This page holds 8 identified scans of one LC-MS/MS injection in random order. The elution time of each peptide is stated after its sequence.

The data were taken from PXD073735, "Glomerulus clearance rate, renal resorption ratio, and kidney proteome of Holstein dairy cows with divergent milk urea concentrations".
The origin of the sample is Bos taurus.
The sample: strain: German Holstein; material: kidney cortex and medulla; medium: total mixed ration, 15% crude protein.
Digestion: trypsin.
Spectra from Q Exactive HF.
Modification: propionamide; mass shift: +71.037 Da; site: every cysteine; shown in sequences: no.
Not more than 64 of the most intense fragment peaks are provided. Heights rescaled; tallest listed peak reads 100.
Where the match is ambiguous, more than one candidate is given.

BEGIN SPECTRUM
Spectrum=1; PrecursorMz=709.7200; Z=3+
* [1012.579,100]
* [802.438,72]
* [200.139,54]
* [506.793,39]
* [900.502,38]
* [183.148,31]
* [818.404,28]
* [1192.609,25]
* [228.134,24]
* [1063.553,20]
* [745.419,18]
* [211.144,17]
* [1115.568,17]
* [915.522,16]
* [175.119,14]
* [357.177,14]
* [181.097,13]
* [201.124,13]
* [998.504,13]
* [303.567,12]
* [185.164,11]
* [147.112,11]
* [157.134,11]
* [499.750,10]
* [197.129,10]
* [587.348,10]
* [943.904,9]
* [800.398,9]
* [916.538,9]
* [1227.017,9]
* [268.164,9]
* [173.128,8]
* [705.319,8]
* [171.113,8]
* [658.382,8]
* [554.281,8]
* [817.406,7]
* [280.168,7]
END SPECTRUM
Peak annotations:
175.119,y1 +R
587.348,y5
658.382,y6 +A
745.419,y7 +S
802.438,y8 +G
915.522,y9 +L
1012.579,y10 +P
506.793,y10++
181.097,b3++ +MKT
705.319,b7
818.404,b8 +L
1115.568,b11 +PTV
800.398,b8-H2O
998.504,b10-H2O
499.750,b10-H2O++
171.113,internal LG
173.128,internal TV-CO
183.148,internal LP-CO
197.129,internal VP
201.124,internal TV
211.144,internal LP
268.164,internal PLG
Top hit: MKTASADLPTVPLGSAVEAIR
Chance of being right: 99%
RT (min): 59.9

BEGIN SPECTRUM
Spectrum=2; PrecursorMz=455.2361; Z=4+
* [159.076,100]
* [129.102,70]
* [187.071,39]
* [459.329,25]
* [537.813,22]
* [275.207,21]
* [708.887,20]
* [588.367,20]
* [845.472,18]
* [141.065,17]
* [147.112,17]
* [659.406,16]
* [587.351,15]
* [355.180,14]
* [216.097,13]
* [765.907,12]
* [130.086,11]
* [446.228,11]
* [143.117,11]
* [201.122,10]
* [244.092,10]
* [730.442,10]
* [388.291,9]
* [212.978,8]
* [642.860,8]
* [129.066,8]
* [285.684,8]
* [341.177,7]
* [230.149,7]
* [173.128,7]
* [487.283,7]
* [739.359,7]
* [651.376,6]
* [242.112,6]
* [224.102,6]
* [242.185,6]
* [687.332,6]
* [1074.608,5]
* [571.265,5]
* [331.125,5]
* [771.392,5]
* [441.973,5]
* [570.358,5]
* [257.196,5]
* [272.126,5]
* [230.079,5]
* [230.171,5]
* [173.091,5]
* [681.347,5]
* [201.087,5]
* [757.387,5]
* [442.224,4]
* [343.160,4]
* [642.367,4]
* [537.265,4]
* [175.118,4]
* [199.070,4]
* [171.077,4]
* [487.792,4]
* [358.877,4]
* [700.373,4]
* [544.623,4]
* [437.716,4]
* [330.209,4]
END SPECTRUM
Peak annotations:
147.112,y1 +K
275.207,y2 +K
388.291,y3 +I
459.329,y4 +A
230.171,y4++
588.367,y5 +E
659.406,y6 +A
330.209,y6++
730.442,y7 +A
845.472,y8 +D
487.283,y9++ +K
1074.608,y10 +T
537.813,y10++
358.877,y10+++
587.351,y11++ +V
651.376,y12++ +Q
708.887,y13++ +D
765.907,y14++ +N
544.623,y15+++ +T
187.071,b2 +DA
129.102,y1-H2O
130.086,y1-NH3
257.196,y2-H2O
570.358,y5-H2O
285.684,y5-H2O++
642.367,y12-H2O++
642.860,y12-NH3++
700.373,y13-NH3++
757.387,y14-NH3++
571.265,b11-H2O++
159.076,a2
173.091,internal AT
173.128,internal VT-CO
201.087,internal AE
201.122,internal VT
216.097,internal TN
230.079,internal ND
230.149,internal TK
242.185,internal IK
244.092,internal DQ
272.126,internal AAE
331.125,internal TND
343.160,internal DQV
Top hit: DATNDQVTKDAAEAIKK
Chance of being right: 99%
RT (min): 31.6

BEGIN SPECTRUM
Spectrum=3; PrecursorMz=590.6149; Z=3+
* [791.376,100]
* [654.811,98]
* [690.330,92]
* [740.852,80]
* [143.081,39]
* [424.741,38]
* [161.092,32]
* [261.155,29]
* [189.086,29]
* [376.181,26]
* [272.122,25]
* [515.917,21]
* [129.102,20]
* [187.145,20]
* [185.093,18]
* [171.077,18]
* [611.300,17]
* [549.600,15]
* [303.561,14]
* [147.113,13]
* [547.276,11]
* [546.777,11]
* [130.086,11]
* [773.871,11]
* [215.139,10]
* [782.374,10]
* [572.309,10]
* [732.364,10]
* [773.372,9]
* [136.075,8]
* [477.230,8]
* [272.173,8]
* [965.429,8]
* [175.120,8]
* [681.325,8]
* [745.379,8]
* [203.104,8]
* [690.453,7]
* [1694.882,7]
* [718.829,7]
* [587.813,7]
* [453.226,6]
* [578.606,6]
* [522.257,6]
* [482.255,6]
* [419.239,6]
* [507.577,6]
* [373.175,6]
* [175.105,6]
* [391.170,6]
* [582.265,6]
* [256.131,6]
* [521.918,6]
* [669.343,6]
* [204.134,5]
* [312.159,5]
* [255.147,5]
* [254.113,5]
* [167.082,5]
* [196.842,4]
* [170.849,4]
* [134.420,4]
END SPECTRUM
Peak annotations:
175.120,y1 +R
272.173,y2 +P
419.239,y3 +F
424.741,y7++
482.255,y8++ +D
546.777,y9++ +E
611.300,y10++ +E
654.811,y11++ +S
690.330,y12++ +A
740.852,y13++ +T
791.376,y14++ +T
189.086,b2 +ST
255.147,y2-NH3
681.325,y12-H2O++
782.374,y14-H2O++
171.077,b2-H2O
272.122,b3-H2O
373.175,b4-H2O
161.092,a2
185.093,internal TT-H2O
203.104,internal TT
547.276,y9++ isotope
Top hit: STTTASEEDVSSRFPR
Chance of being right: 99%
RT (min): 31.7

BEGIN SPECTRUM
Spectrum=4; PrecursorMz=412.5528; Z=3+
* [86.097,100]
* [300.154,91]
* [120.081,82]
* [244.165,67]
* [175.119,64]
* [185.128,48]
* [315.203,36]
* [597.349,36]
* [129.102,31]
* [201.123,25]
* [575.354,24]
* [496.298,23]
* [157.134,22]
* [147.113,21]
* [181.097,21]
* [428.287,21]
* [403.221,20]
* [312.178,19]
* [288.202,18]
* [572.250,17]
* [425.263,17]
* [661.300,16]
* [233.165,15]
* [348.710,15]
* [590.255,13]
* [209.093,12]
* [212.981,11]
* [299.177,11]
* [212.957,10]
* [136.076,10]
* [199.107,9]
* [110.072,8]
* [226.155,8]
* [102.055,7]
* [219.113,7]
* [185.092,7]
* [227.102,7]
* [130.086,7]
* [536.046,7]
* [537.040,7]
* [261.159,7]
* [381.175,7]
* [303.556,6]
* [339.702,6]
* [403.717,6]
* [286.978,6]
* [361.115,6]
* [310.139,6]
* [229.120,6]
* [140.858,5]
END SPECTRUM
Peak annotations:
147.113,y1 +K
244.165,y2 +P
315.203,y3 +A
428.287,y4 +I
575.354,y5 +F
590.255,b5
661.300,b6 +A
129.102,y1-H2O
130.086,y1-NH3
226.155,y2-H2O
572.250,b5-H2O
361.115,internal CGE
86.097,Imm-L/I
102.055,Imm-E
120.081,Imm-F
Top hit: KCGETAFIAPK
Chance of being right: 99%
RT (min): 24.0

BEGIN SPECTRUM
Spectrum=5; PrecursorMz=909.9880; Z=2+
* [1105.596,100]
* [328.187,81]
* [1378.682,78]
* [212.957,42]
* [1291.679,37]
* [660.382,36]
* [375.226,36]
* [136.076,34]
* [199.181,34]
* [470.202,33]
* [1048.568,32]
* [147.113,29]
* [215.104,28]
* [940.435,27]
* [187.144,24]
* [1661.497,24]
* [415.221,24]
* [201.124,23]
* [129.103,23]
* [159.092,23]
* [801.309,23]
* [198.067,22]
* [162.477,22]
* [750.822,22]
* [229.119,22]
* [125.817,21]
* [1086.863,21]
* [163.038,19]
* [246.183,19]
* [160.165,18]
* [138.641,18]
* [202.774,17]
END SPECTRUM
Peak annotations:
147.113,y1 +K
246.183,y2 +V
375.226,y3 +E
660.382,y6 +TAL
1048.568,y9 +CTI
1105.596,y10 +G
1291.679,y11 +W
1378.682,y12 +S
215.104,b2 +VD
328.187,b3 +I
129.103,y1-H2O
201.124,internal IS
229.119,internal DI
415.221,internal TALE
159.092,Imm-W
Top hit: VDIISWGCTITALEVK
Chance of being right: 99%
RT (min): 80.5

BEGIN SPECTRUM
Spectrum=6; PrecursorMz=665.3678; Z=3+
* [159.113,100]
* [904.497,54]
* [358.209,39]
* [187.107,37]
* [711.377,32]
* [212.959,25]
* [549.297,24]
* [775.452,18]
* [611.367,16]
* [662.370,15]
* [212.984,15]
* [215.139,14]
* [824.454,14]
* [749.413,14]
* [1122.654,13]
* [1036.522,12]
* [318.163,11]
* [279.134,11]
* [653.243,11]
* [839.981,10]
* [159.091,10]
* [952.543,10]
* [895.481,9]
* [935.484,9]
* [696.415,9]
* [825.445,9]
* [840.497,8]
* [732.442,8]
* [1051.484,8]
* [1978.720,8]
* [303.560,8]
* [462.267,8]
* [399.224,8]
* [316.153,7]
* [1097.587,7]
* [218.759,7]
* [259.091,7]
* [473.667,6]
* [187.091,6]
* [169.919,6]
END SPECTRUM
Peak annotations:
358.209,y4
711.377,y7 +PQQ
824.454,y8 +L
952.543,y9 +K
1122.654,y11 +GL
611.367,y12++ +V
696.415,y14++ +GL
775.452,y16++ +SA
839.981,y17++ +E
904.497,y18++ +E
187.107,b2 +SV
316.153,b3 +E
895.481,y18-H2O++
159.113,a2
259.091,internal EE
Top hit: SVEESAGLVGLKLPQQPGGK
Chance of being right: 99%
Another precursor seems to contribute: QKEFDPTITDASLSLSSR (3+), giving y4 462.267, y5 549.297, y7 749.413, y10 1036.522
RT (min): 53.9

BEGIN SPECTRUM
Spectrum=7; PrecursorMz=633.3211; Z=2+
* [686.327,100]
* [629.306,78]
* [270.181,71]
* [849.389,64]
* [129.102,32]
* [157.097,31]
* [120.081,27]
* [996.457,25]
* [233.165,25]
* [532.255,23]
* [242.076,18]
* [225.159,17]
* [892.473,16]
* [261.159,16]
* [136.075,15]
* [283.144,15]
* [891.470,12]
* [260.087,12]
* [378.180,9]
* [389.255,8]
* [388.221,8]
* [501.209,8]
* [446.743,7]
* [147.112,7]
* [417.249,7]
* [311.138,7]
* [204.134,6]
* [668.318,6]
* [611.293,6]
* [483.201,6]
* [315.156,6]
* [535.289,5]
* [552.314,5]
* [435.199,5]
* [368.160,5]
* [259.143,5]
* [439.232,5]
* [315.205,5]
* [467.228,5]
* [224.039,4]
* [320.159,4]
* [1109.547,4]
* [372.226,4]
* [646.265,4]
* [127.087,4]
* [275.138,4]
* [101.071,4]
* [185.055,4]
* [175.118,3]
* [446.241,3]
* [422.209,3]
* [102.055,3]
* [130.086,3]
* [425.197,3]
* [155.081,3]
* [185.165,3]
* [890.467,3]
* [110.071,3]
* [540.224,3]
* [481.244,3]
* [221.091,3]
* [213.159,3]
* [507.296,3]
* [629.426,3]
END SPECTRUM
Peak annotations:
147.112,y1 +K
204.134,y2 +G
378.180,y3 +C
435.199,y4 +G
532.255,y5 +P
629.306,y6 +P
315.156,y6++
686.327,y7 +G
849.389,y8 +Y
425.197,y8++
996.457,y9 +F
1109.547,y10 +L
157.097,b2 +GV
270.181,b3 +L
417.249,b4 +F
130.086,y1-NH3
129.102,a2
389.255,a4
127.087,internal GP-CO
155.081,internal GP
185.165,internal VL-CO
213.159,internal VL
221.091,internal YG
233.165,internal LF-CO
261.159,internal LF
283.144,internal FY-CO
311.138,internal FY
368.160,internal FYG
481.244,internal LFYG
483.201,internal PPGCG
120.081,Imm-F
136.075,Imm-Y
Top hit: GVLFYGPPGCGK
Chance of being right: 99%
RT (min): 49.0

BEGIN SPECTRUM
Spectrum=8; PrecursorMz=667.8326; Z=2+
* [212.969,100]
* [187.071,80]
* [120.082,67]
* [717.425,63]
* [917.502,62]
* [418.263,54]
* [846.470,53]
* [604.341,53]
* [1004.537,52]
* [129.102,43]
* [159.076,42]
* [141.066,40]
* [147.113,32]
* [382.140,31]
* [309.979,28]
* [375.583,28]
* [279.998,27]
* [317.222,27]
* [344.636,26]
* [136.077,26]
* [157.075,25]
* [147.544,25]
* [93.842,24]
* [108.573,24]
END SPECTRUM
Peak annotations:
147.113,y1 +K
317.222,y3 +GL
418.263,y4 +T
604.341,y5 +W
717.425,y6 +L
846.470,y7 +E
917.502,y8 +A
1004.537,y9 +S
187.071,b2 +AD
129.102,y1-H2O
159.076,a2
Top hit: ADGSSAELWTGLK
Chance of being right: 99%
RT (min): 54.5